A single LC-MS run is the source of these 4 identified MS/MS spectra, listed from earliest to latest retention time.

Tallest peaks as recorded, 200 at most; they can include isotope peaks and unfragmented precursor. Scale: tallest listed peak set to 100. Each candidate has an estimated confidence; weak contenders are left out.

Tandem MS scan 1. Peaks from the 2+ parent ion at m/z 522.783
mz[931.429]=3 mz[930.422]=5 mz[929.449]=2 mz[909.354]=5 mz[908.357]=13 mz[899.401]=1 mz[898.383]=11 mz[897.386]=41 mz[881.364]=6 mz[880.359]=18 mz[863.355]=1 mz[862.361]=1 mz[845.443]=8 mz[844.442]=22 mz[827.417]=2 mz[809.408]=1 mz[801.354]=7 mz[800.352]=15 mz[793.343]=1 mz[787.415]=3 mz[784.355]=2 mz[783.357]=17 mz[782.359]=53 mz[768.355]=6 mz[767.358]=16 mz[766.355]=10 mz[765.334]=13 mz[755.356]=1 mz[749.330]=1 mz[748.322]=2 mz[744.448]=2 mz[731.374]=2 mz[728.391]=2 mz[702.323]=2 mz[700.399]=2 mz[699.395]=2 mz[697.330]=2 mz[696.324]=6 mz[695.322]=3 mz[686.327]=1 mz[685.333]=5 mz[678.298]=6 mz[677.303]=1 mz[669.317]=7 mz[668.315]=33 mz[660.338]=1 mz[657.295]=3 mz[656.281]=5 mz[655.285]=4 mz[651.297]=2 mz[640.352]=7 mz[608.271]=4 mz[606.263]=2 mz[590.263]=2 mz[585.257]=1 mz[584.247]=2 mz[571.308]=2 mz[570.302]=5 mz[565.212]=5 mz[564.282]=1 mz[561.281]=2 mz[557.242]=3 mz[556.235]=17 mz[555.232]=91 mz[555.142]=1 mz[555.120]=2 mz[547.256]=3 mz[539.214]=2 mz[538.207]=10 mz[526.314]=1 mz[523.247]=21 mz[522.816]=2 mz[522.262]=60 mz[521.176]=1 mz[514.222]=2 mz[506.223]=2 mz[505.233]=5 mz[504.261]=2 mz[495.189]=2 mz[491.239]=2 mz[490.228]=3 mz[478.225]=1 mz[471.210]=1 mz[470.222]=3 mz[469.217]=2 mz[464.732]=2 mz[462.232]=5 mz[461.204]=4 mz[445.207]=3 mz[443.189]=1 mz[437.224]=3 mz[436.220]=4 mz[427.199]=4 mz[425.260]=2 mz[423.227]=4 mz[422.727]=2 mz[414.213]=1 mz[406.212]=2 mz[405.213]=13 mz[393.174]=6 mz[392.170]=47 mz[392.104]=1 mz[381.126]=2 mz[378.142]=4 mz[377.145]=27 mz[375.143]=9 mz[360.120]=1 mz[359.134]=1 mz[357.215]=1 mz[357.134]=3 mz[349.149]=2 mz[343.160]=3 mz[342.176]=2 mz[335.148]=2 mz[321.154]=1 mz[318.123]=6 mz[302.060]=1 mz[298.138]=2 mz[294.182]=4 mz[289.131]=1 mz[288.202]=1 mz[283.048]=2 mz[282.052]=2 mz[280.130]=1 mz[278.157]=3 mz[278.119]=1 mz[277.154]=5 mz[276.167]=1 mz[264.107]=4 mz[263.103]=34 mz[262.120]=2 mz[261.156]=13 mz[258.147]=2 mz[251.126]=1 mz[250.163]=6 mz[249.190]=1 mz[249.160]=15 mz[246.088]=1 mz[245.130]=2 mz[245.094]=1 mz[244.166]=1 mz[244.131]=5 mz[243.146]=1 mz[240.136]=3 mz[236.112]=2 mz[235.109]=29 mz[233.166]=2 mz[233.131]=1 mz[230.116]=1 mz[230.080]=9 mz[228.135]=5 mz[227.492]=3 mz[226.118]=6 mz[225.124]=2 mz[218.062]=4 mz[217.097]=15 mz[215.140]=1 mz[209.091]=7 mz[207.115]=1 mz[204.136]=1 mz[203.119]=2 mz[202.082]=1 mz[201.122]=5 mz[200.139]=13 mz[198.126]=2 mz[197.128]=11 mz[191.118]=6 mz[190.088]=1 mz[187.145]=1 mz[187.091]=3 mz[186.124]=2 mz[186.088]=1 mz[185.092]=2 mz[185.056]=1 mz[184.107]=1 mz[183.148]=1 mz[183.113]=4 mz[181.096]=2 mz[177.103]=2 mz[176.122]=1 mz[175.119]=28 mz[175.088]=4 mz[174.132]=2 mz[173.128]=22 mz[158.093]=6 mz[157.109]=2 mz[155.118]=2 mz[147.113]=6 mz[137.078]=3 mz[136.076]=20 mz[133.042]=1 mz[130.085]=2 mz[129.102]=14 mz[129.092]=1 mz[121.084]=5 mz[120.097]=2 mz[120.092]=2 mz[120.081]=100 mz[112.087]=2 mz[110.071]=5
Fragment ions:
110.07 → Imm-H
112.09 → Imm-R-NH3
120.08 → Imm-F
121.08 → Imm-F isotope
157.11 → y(1)-H2O
158.09 → y(1)-NH3
173.13 → a(2)
174.13 → a(2) isotope
175.12 → y(1)
176.12 → y(1) isotope
183.11 → b(2)-H2O
201.12 → b(2)
240.14 → b(3)-H2O
258.15 → b(3)
288.20 → y(2)
405.21 → b(4)
406.21 → b(4) isotope
414.21 → y(7)-NH3++
422.73 → y(7)++
425.26 → y(3)
526.31 → y(4)
640.35 → y(5)
787.42 → y(6)
827.42 → y(7)-NH3
844.44 → y(7)
845.44 → y(7) isotope
Call: SLGFNTHIR
Conf.: probable, 95%
Modifications: none
Molecular formula: C46H73N15O13
Intensity explained: 19%
Backbone bonds with an ion: 7 of 8
Another precursor seems to contribute: LYAMQTGMK (2+), giving y(1) 147.11, b(2) 277.15, y(4) 436.22, y(5) 564.28, y(6) 695.32, y(7) 766.36

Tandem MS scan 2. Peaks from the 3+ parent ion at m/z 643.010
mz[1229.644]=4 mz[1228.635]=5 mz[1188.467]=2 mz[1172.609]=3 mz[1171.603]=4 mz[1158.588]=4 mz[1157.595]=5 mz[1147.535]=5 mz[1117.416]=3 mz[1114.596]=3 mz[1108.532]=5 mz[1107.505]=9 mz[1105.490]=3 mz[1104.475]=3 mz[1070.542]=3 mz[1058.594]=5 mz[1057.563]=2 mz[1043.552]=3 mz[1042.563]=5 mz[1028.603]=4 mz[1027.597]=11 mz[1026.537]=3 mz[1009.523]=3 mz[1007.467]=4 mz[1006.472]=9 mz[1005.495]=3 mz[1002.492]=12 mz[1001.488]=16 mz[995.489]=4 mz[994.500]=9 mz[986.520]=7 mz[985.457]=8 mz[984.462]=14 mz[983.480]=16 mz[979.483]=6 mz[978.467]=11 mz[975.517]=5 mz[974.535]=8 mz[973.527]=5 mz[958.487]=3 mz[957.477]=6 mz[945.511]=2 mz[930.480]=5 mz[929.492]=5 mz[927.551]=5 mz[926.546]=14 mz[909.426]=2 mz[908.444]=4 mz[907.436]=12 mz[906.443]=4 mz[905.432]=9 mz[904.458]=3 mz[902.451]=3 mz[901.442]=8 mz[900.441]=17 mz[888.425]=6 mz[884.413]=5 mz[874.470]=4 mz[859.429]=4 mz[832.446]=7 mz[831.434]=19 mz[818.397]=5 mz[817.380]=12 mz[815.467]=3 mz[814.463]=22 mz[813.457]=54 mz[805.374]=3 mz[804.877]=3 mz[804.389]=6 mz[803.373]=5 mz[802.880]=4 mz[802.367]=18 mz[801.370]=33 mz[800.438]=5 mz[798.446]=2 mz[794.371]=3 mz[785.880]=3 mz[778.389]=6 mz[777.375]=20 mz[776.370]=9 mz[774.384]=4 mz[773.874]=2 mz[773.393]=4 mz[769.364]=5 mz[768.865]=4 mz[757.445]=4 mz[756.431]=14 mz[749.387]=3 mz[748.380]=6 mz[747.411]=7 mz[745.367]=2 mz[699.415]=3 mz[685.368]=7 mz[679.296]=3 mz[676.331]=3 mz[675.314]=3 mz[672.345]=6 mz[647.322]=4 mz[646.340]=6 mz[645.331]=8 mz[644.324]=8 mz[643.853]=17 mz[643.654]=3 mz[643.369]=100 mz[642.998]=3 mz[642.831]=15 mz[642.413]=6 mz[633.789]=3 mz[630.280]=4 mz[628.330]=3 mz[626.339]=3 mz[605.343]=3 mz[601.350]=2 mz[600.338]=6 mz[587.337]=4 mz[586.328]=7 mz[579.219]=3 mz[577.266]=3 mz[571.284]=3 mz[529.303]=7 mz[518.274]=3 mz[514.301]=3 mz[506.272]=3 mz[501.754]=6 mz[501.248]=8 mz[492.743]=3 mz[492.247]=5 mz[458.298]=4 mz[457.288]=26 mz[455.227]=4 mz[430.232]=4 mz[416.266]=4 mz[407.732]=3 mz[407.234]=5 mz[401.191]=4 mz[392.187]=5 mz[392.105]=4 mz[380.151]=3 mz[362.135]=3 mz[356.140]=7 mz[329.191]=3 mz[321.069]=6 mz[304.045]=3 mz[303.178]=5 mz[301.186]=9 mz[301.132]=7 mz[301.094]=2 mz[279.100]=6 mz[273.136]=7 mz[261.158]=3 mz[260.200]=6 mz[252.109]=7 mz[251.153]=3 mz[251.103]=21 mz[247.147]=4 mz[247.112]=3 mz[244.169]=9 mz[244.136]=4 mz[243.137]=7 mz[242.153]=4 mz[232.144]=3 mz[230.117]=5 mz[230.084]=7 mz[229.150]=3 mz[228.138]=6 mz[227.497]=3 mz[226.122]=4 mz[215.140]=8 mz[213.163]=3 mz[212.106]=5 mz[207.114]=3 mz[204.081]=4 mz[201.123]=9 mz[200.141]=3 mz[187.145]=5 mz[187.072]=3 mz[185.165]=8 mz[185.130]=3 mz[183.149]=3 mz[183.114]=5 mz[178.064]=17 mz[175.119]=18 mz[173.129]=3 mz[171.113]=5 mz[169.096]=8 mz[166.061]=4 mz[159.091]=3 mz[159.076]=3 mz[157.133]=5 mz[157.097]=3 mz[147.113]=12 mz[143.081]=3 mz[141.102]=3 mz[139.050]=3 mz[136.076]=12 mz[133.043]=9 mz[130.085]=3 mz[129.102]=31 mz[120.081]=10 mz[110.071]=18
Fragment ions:
120.08 → b(2)-NH3++
129.10 → y(1)-H2O
130.09 → y(1)-NH3
147.11 → y(1)
229.15 → y(4)++
392.19 → b(7)-H2O++
401.19 → b(7)++
407.23 → y(8)++
407.73 → y(8)++ isotope
457.29 → y(4)
492.25 → b(9)-H2O++
501.25 → b(9)++
501.75 → b(9)++ isotope
514.30 → y(10)++
571.28 → b(5)
586.33 → y(5)
587.34 → y(5) isotope
699.42 → y(6)
756.43 → y(7)
801.37 → b(7)
802.37 → b(7) isotope
803.37 → b(7) 2nd isotope
804.39 → b(16)-NH3++
813.46 → y(8)
814.46 → y(8) isotope
815.47 → y(8) 2nd isotope
900.44 → b(8)
901.44 → b(8) isotope
902.45 → b(8) 2nd isotope
926.55 → y(9)
927.55 → y(9) isotope
983.48 → b(9)-H2O
984.46 → b(9)-NH3
985.46 → b(9)-NH3 isotope
1001.49 → b(9)
1002.49 → b(9) isotope
1027.60 → y(10)
1028.60 → y(10) isotope
1171.60 → b(11)
1172.61 → b(11) isotope
1228.64 → b(12)
1229.64 → b(12) isotope
Call: VRGEETEVTIGGLEPGRK
Conf.: confident, 99%
Modifications: none
Molecular formula: C81H139N25O29
Intensity explained: 32%
Backbone bonds with an ion: 10 of 17

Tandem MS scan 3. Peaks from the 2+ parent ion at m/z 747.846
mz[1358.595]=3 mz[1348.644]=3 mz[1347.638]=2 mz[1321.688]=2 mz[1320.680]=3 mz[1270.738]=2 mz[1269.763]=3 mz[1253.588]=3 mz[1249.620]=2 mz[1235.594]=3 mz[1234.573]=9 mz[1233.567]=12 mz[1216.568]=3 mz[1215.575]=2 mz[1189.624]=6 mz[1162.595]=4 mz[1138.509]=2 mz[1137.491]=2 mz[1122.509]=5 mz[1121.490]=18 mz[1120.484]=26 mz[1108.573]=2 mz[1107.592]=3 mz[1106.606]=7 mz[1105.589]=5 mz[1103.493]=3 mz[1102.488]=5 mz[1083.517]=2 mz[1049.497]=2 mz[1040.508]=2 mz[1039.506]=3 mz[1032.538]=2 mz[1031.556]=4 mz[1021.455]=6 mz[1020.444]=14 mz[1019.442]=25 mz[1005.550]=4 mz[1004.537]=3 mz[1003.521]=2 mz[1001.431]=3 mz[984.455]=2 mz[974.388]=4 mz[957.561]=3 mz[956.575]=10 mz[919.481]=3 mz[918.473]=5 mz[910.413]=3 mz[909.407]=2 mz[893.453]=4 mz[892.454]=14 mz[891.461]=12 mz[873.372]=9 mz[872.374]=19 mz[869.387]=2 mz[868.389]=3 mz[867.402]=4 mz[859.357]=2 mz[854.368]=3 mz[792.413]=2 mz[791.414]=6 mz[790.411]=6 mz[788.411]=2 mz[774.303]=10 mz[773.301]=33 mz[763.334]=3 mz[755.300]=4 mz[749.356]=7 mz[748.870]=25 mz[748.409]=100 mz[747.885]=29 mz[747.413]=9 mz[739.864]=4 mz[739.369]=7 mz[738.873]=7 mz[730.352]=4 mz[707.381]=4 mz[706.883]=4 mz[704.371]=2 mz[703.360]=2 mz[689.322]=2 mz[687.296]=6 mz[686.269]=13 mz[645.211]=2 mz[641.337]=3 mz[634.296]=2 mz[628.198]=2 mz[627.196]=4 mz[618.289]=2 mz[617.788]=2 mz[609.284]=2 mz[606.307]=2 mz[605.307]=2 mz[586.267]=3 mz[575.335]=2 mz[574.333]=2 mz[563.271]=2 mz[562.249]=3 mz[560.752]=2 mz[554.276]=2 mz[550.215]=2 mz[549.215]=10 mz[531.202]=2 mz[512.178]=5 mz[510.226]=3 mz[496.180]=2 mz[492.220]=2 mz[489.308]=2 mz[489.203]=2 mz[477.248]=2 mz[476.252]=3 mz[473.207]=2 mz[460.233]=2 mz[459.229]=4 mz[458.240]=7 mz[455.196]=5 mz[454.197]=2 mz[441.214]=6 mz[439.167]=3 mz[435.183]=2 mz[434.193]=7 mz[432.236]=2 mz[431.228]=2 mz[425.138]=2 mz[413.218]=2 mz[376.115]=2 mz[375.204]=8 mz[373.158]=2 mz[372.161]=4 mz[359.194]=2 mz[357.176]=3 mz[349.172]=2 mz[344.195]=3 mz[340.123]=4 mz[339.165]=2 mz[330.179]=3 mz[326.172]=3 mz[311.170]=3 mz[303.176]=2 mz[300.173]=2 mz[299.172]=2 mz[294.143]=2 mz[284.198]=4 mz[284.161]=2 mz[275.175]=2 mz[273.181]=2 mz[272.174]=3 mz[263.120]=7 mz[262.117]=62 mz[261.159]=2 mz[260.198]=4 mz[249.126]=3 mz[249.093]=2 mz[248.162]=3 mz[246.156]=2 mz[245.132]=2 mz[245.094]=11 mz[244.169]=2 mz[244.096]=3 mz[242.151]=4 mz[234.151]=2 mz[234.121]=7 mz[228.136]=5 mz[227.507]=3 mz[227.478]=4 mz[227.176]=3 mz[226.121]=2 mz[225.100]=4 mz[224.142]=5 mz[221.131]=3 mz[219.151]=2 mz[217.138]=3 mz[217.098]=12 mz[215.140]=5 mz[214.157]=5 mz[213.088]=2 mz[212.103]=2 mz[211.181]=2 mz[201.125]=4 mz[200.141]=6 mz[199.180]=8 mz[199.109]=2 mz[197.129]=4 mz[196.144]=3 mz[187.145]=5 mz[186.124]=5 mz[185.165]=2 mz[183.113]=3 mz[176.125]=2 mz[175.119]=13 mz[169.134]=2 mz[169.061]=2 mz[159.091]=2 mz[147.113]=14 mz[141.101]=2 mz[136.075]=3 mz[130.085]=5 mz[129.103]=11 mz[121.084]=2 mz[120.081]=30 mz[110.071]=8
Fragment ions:
110.07 → Imm-H
120.08 → Imm-F
121.08 → Imm-F isotope
129.10 → y(1)-H2O
130.09 → y(1)-NH3
147.11 → y(1)
187.15 → LT-CO internal
197.13 → LT-H2O internal
200.14 → NL-CO internal
215.14 → LT internal
225.10 → SH internal
228.14 → NL internal
234.12 → a(2)
245.09 → b(2)-NH3
249.13 → TF internal
262.12 → b(2)
263.12 → b(2) isotope
340.12 → SHD internal
375.20 → b(3)
425.14 → HDGD internal
434.19 → y(4)
458.24 → b(4)-H2O
459.23 → b(4)-NH3
460.23 → b(4)-NH3 isotope
476.25 → b(4)
510.23 → y(9)++
531.20 → y(5)-H2O
549.22 → y(5)
550.22 → y(5) isotope
560.75 → y(10)++
605.31 → b(5)-H2O
606.31 → b(5)-H2O isotope
686.27 → y(6)
755.30 → y(7)-H2O
773.30 → y(7)
774.30 → y(7) isotope
854.37 → y(8)-H2O
872.37 → y(8)
873.37 → y(8) isotope
1001.43 → y(9)-H2O
1019.44 → y(9)
1020.44 → y(9) isotope
1021.46 → y(9) 2nd isotope
1102.49 → y(10)-H2O
1103.49 → y(10)-H2O isotope
1120.48 → y(10)
1121.49 → y(10) isotope
1215.58 → y(11)-H2O
1216.57 → y(11)-NH3
1233.57 → b(11)
1234.57 → b(11) isotope
1347.64 → y(12)
Call: FNLTFVSHDGDDK
Conf.: confident, 99%
Modifications: none
Molecular formula: C66H95N17O23
Intensity explained: 43%
Backbone bonds with an ion: 11 of 12
Another precursor seems to contribute: VLREYQELMSVK (2+), giving b(7) 918.47, b(8) 1031.56, b(9) 1162.60, b(10) 1249.62

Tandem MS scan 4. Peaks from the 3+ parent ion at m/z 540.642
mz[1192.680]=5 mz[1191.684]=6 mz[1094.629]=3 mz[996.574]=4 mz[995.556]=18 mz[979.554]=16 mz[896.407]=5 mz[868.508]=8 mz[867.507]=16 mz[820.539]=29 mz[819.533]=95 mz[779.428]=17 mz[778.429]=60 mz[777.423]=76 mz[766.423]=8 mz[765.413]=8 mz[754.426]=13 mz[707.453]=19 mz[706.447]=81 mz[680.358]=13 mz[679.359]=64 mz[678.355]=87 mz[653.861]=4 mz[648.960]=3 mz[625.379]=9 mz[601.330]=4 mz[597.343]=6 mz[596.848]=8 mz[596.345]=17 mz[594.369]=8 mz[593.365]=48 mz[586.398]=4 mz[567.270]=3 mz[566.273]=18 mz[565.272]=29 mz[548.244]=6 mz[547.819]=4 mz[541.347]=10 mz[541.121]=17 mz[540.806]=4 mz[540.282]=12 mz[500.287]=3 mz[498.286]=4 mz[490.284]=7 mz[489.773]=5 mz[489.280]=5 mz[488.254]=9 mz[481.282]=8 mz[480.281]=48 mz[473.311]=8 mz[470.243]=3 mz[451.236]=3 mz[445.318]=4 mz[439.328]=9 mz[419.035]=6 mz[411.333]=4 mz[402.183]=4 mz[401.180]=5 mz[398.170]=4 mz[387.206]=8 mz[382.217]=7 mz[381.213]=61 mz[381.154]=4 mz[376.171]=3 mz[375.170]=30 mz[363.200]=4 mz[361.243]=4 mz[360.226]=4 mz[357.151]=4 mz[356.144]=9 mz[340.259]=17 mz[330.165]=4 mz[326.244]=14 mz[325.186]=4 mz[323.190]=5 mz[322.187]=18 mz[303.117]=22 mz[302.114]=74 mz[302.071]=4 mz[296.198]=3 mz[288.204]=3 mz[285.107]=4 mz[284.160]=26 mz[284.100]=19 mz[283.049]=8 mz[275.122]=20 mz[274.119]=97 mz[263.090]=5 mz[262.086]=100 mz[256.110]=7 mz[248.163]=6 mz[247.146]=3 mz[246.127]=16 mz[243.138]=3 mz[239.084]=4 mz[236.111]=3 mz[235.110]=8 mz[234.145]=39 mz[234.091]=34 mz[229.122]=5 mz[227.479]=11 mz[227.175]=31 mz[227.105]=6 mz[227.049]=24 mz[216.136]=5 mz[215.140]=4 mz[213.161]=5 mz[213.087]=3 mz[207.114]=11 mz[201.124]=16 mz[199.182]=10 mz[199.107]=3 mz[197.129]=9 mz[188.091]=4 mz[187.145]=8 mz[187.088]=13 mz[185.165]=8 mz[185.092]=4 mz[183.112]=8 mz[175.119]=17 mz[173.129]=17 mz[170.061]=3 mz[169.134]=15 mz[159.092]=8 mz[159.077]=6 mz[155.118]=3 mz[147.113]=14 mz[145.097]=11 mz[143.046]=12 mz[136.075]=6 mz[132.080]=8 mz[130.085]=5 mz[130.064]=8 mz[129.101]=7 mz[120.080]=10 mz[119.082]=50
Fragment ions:
173.13 → a(2)
175.12 → y(1)
183.11 → b(2)-H2O
201.12 → b(2)
288.20 → y(2)
296.20 → b(3)-H2O
489.28 → y(8)-H2O++
489.77 → y(8)-NH3++
498.29 → y(8)++
547.82 → y(9)++
596.35 → y(10)++
596.85 → y(10)++ isotope
625.38 → y(5)
653.86 → y(11)++
754.43 → y(6)
867.51 → y(7)
868.51 → y(7) isotope
1094.63 → y(9)
1191.68 → y(10)
1192.68 → y(10) isotope
Call: VTLDPVQLESHLLR
Conf.: probable, 90%
Modifications: none
Molecular formula: C72H122N20O22
Intensity explained: 8%
Backbone bonds with an ion: 10 of 13
Another precursor seems to contribute: DWVLNEFR (2+), giving b(2) 302.11, y(2) 322.19, b(3) 401.18, y(4) 565.27, y(5) 678.36, y(6) 777.42

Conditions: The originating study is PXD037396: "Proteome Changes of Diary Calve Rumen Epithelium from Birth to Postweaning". Material from Bos taurus was analysed. The study follows how the rumen epithelium of dairy calves changes in protein make-up from birth to after weaning. Male Holstein calves were sampled at day 0, 30, 60 and 90 of age, five per age. Their rumen epithelium was profiled by label-free shotgun proteomics. Conditions of this sample: strain: Holstein; material: rumen epithelium. The proteins had been digested by trypsin. The spectra come from Q Exactive HF, and fragmentation was by HCD.